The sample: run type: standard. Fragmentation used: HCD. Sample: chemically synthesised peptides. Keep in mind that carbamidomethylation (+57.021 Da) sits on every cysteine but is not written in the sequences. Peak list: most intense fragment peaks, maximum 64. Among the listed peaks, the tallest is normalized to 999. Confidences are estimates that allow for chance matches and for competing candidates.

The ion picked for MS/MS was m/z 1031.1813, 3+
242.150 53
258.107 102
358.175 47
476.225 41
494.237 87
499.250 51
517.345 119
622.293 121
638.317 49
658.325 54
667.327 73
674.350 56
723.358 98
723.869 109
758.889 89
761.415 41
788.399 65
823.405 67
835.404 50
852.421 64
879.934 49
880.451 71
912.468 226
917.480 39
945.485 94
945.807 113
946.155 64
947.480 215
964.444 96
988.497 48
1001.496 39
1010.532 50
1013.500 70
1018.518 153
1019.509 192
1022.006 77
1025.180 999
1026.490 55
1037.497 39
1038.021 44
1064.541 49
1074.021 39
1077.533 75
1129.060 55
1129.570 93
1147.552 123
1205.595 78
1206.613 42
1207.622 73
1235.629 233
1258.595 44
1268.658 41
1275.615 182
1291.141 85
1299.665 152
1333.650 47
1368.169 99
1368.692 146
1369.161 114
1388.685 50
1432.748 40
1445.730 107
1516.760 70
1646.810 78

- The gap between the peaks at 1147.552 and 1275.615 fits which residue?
  They sit 128.063 apart, and that matches glutamine (Q) (residue mass 128.059).

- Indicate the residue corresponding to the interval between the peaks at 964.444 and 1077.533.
  gap=113.089; residue=leucine or isoleucine (L/I); residue mass=113.084

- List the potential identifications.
  EQVHQGGVELQQLEAGLQEAGEEDTRLK [0.99]

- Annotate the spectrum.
  517.345 y4 | 761.415 y6 | 947.480 y8 | 1018.518 y9 | 1147.552 y10 | 1275.615 y11 | 638.317 y11^2 | 1388.685 y12 | 1445.730 y13 | 723.358 y13^2 | 1516.760 y14 | 758.889 y14^2 | 823.405 y15^2 | 879.934 y16^2 | 1064.541 y19^2 | 1129.060 y20^2 | 1235.629 y23^2 | 1299.665 y24^2 | 1368.169 y25^2 | 945.485 y26^3 | 258.107 b2 | 494.237 b4 | 622.293 b5 | 835.404 b8 | 964.444 b9 | 1077.533 b10 | 1205.595 b11 | 1333.650 b12 | 667.327 b12^2 | 723.869 b13^2 | 788.399 b14^2 | 1646.810 b15 | 852.421 b16^2 | 1037.497 b19^2 | 1001.496 y9-NH3 | 1258.595 y11-NH3 | 1291.141 y24-NH3^2 | 476.225 b4-H2O | 658.325 b12-H2O^2 | 1025.180 prec-H2O^3 | 242.150 internal-LQ | 499.250 internal-ELQQ | 1129.570 y20^2 13C